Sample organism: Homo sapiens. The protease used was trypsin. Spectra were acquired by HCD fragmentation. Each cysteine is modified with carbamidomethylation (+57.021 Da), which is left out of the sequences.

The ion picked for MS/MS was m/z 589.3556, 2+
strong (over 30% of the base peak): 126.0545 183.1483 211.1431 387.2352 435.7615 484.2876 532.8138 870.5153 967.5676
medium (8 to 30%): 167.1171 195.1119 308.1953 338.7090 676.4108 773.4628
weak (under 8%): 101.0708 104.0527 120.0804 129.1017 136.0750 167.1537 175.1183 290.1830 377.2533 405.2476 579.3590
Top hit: LPPPPPPPLPR (near certain)
Theoretical neutral mass: 1176.7019 Da
Precursor mass error: -4.5 ppm
Source protein: RNA-binding protein 15 (RBM15, Q96T37)
Organism: Homo sapiens
Precursor neutral mass: 1176.697 Da
Matched peaks: 167.1171 (PP-CO internal), 175.1183 (y1), 183.1483 (a2), 195.1119 (PP internal), 211.1431 (b2), 290.1830 (y5^2), 308.1953 (b3), 338.7090 (y6^2), 377.2533 (a4), 387.2352 (y7^2), 405.2476 (b4), 435.7615 (y8^2), 484.2876 (y9^2), 532.8138 (y10^2), 579.3590 (y5), 676.4108 (y6), 773.4628 (y7), 870.5153 (y8), 967.5676 (y9)